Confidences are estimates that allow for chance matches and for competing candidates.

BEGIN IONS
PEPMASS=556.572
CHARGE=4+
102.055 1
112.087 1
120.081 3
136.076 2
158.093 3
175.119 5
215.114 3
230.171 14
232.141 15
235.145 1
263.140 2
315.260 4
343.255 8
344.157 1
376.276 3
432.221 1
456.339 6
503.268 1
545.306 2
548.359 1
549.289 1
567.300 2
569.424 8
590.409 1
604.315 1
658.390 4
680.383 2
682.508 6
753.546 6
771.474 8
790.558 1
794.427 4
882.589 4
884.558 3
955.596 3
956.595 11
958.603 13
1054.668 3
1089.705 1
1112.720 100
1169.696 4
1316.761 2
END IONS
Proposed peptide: [TMT6plex]-YSSLNLFDTYK[TMT6plex]GK[TMT6plex]
Posterior probability: 90%
Modified residues: a TMT 6/10/11-plex tag on the N-terminus, a TMT 6/10/11-plex tag on K11 and a TMT 6/10/11-plex tag on K13; Explained intensity: 15%; Bonds covered: 8 of 12; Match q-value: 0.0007; Protein: Protein PRRC2A (PRRC2A, P48634); Measured neutral mass: 2222.259 Da; Order not fixed by the main ion series: Y1-S3, T9-Y10, K11-G12
Fragment ions:
* 376.276 = y1+ +K[TMT6plex]
* 790.558 = y3+ +K[TMT6plex]G
* 1054.668 = y5+ +TY
* 1169.696 = y6+ +D
* 1316.761 = y7+ +F
* 567.300 = b3+ +[TMT6plex]-YSS
* 680.383 = b4+ +L
* 794.427 = b5+ +N
* 549.289 = b3-H2O+
* 120.081 = immonium F
* 136.076 = immonium Y
* 230.171 = cleaved tag

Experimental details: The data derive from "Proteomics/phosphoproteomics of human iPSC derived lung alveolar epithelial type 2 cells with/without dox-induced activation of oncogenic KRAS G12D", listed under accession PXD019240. The origin of the sample is Homo sapiens. Sample conditions: strain: iPSC line with NKX2-1 GFP and SFTPC tdTomato reporters; material: iPSC-derived alveolar epithelial type 2 cells; genotype: doxycycline-inducible KRAS G12D in AAVS1; extract: whole proteome; tmt mix: doxycycline vs vehicle. The digest was prepared with trypsin. Acquisition instrument: Q Exactive HF-X. Fragments with a clear isotope pattern were recalculated as singly charged ions.